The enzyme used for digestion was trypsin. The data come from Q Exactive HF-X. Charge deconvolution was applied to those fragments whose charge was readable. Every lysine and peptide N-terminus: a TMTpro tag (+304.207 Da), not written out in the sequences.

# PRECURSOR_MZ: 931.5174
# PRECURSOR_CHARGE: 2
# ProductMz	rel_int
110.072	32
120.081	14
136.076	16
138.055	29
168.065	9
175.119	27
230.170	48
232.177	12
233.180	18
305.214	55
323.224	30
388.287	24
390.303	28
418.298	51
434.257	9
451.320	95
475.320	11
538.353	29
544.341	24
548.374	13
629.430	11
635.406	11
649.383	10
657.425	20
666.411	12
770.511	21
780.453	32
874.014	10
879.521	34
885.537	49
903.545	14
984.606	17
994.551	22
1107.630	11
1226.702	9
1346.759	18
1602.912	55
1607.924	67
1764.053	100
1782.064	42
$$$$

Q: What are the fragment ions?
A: 451.32 (y1 +K); 538.35 (y2 +S); 666.41 (y3 +Q); 780.45 (y4 +N); 879.52 (y5 +V); 994.55 (y6 +D); 1107.63 (y7 +I); 418.30 (b1 +I); 475.32 (b2 +G); 649.38 (y3-NH3); 1346.76 (y10-H3PO4); 544.34 (b3-H3PO4); 657.43 (b4-H3PO4); 770.51 (b5-H3PO4); 885.54 (b6-H3PO4); 984.61 (b7-H3PO4); 1226.70 (b9-H3PO4); 390.30 (a1); 305.21 (cleaved tag)

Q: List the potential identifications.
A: IGS[Phospho]LIDVNQSK
Estimated confidence: high
Alternative assignments: none

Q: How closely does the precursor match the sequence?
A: The error is -0.3 ppm, given a calculated m/z of 931.5176.

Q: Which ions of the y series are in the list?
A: y1, y2, y3, y4, y5, y6 and y7.

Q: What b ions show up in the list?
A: b1 and b2.

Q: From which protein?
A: Protein mago nashi homolog 2 (MAGOHB, Q96A72), residues 106 to 116 (other genes whose proteins hold it: 1).